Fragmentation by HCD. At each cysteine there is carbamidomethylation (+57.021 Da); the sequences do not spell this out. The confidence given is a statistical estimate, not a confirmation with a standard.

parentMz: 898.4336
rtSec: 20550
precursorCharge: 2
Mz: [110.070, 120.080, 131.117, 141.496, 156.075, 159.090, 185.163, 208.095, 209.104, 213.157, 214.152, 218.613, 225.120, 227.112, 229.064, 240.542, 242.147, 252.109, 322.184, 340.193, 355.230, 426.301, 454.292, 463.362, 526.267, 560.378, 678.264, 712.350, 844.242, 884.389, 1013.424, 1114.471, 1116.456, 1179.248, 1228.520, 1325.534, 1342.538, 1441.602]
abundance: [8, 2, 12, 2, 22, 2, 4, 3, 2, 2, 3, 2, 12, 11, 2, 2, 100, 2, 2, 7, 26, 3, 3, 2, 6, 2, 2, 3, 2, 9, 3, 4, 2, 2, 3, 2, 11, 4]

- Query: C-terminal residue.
  Histidine, H.

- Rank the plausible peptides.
  LQIVNNTEGDWWLAH
Posterior probability: 0.99

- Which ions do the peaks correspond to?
    156.075 y1
  227.112 y2
  340.193 y3
  526.267 y4
  712.350 y5
  884.389 y7
  1013.424 y8
  1114.471 y9
  1228.520 y10
  242.147 b2
  355.230 b3
  454.292 b4
  322.184 y3-H2O
  1325.534 y11-NH3
  225.120 b2-NH3
  214.152 a2
  426.301 a4
  185.163 int. IV-CO
  213.157 int. IV
  110.070 imm H
  159.090 imm W

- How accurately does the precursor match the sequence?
  Calculation gives m/z 898.4417, hence an error of -9.1 ppm.

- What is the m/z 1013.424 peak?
  The signal at m/z 1013.424 is annotated y8: the last 8 residues (EGDWWLAH), charge 1+.

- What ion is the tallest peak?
  The peak at m/z 242.147 comes from b2, that is, the first 2 residues (LQ), charge 1+.